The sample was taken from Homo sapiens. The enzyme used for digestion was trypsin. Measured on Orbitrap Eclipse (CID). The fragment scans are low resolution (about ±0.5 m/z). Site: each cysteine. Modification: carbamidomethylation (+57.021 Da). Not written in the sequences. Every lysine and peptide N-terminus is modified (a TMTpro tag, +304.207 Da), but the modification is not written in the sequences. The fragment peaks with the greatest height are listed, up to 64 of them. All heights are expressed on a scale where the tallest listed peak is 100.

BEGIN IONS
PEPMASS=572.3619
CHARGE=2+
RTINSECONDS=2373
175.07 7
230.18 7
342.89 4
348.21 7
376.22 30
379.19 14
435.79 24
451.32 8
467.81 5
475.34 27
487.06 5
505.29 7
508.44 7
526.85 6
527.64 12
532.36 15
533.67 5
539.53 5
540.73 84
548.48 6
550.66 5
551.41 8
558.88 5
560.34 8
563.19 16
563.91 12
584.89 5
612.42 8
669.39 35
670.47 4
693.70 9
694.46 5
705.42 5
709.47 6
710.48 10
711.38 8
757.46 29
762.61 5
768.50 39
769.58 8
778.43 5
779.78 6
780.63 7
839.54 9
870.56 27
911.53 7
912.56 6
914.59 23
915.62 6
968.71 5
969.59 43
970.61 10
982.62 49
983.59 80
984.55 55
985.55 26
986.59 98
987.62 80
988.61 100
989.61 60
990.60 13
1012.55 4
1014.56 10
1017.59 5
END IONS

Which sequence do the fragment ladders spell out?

Precursor m/z = 572.3619, charge = 2+, neutral mass = 1142.709 Da.

In the y series, reading runs from the C-terminus and begins at water plus a proton (19.018):
y1 175.07: +156.05 = R
y? 612.42: +437.35 = unidentified residues
y? 669.39: +56.97 = G
y? 768.50: +99.11 = V
From the last y ion up to MH+: 375.22 = A with the terminal +304.21

We read the b series from the N-terminus, starting from a proton (1.007):
b1 376.22: +375.21 = A with the terminal +304.21
b2 475.34: +99.12 = V
b3 532.36: +57.02 = G
b5 757.46: +225.10 = a gap that may be P + Q (this step gives no order)
b6 870.56: +113.10 = L/I
b7 969.59: +99.03 = V
Difference between MH+ less water and the last b ion: 156.12 = R

Putting the steps together: AVG<225.10>LVR. This is not a full sequence. Leu and Ile weigh the same, so both are written L.

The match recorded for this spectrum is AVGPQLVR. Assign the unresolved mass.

- PQ: calculated 225.111, observed 225.10
Whole peptide: calculated 1142.710 Da, measured 1142.709.

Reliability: very strong, 99%
Matched peaks: y(1) (175.07) | a(1) (348.21) | b(1) (376.22) | b(2) (475.34) | b(3) (532.36) | parent-H2O 2+ (563.19) | y(5) (612.42) | y(6) (669.39) | y(6) isotope (670.47) | b(5) (757.46) | y(7) (768.50) | y(7) isotope (769.58) | b(6) (870.56) | b(7) (969.59) | b(7) isotope (970.61)